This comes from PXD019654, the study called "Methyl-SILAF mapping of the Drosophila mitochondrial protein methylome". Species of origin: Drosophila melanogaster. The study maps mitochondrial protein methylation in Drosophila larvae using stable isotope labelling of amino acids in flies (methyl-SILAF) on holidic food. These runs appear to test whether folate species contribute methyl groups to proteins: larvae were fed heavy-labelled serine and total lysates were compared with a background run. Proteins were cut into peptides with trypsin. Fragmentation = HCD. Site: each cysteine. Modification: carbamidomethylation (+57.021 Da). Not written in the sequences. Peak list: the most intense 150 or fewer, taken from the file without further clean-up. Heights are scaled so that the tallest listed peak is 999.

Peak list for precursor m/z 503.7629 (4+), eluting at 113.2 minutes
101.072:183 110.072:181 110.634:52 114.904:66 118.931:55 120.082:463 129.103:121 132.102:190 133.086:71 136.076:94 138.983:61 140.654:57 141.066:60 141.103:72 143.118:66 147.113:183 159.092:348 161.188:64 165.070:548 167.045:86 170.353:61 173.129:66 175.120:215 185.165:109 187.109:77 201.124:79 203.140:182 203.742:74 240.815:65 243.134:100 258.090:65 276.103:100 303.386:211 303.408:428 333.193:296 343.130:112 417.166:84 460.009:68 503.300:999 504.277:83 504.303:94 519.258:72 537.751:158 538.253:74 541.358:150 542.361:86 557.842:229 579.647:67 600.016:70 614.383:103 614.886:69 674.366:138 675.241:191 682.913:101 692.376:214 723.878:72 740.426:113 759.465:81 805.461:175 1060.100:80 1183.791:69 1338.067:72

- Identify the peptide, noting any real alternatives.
  M(ox)QPCDHIIEIAFPLRR, confident, 99%

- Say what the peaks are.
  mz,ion
175.120,y1 +R
541.358,y4 +PLR
759.465,y6 +AF
557.842,y9(2+) +IEI
614.383,y10(2+) +I
682.913,y11(2+) +H
740.426,y12(2+) +D
579.647,y14(3+) +PC
276.103,b2 +M(ox)Q
258.090,b2-H2O
101.072,immonium Q
110.072,immonium H
120.082,immonium F
542.361,y4 iso1
614.886,y10(2+) iso1

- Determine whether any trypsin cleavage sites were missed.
  1; cleavage was missed after R15.

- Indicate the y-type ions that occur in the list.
  y1, y4, y6, y9, y10, y11, y12 and y14.

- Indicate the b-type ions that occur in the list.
  b2.

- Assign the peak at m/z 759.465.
  At m/z 759.465 the ion is y6, which denotes the last 6 residues (AFPLRR), charge 1+.